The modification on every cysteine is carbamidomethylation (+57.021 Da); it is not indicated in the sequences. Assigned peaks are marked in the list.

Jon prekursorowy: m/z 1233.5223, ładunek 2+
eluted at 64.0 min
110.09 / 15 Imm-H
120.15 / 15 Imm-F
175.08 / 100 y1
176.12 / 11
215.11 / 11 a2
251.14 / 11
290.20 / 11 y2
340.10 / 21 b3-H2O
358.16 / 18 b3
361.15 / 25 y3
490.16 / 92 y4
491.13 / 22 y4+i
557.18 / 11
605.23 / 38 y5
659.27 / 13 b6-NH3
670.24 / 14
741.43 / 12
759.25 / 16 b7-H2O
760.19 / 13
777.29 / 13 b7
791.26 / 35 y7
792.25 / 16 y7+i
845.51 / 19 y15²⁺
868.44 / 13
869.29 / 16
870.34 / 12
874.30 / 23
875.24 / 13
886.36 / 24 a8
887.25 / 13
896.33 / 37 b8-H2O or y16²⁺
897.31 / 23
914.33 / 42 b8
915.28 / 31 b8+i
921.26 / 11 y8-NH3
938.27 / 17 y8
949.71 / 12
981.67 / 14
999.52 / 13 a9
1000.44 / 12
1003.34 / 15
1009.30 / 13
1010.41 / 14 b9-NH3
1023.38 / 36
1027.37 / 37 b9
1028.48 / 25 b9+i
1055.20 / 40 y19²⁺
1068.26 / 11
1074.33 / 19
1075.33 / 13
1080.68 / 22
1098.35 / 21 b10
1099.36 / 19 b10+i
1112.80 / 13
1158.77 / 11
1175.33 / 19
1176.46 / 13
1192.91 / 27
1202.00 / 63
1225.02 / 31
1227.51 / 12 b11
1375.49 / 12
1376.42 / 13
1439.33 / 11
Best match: EIDFGNTHLAETAEM(ox)GEDEADR - 0.99
Modified residues: oxidation on M15
Formula: C100H152N28O43S
Calculated monoisotopic mass: 2465.0289 Da
Explained intensity: 59%
Backbone bonds with an ion: 13 of 21
Precursor neutral mass: 2465.030 Da

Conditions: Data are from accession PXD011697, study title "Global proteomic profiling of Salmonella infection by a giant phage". The biological material was derived from Salmonella phage SPN3US. The protease used was trypsin. Tandem mass spectra were obtained on Orbitrap Fusion Lumos. Fragment tolerance: 0.5 m/z.